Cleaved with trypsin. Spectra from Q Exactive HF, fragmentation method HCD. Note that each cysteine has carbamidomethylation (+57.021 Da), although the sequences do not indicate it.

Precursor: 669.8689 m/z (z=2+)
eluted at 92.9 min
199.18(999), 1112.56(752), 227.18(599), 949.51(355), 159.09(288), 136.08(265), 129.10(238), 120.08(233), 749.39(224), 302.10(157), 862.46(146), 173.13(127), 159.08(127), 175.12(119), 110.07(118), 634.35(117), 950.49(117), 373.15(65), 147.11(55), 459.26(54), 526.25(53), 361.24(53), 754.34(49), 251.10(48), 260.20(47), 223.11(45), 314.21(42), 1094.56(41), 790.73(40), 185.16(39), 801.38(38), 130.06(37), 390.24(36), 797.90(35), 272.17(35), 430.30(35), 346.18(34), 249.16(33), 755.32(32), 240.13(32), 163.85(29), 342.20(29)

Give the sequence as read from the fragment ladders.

Precursor record: m/z 669.8689 | charge 2+ | neutral mass 1337.723 Da.

y series, read from the C-terminus, starting from water plus a proton (19.018):
y1 147.11: +128.09 = K
y2 260.20: +113.09 = L/I
y3 361.24: +101.04 = T
y5 634.35: +273.11 = tentatively C(+57.02) + L/I, or S + W, order unknown
y6 749.39: +115.04 = D
y7 862.46: +113.07 = L/I
y8 949.51: +87.05 = S
y9 1112.56: +163.05 = Y
From the final y ion to the whole peptide (MH+): 226.17 = tentatively L/I + L/I

b ions read from the N-terminal end; the starting point is a proton (1.007):
b2 227.18: +226.17 = tentatively L/I + L/I
b3 390.24: +163.06 = Y

These singly charged ions give only part of the sequence: [226.17]YSLD[273.11]TLK. Mass does not tell L from I, so L stands for either.

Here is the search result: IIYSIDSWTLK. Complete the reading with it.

II accounts for the 226.17 gap (calc. 226.168).
SW accounts for the 273.11 gap (calc. 273.111).
Total: 1337.723 Da calculated, 1337.723 Da from the precursor.

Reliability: 99%
Fragment matches: 129.10: y1-H2O, 136.08: imm Y, 147.11: y1, 159.09: imm W, 199.18: a2, 223.11: internal YS-CO, 227.18: b2, 251.10: internal YS, 260.20: y2, 361.24: y3, 390.24: b3, 459.26: b4-H2O, 634.35: y5, 749.39: y6, 862.46: y7, 949.51: y8, 1094.56: y9-H2O, 1112.56: y9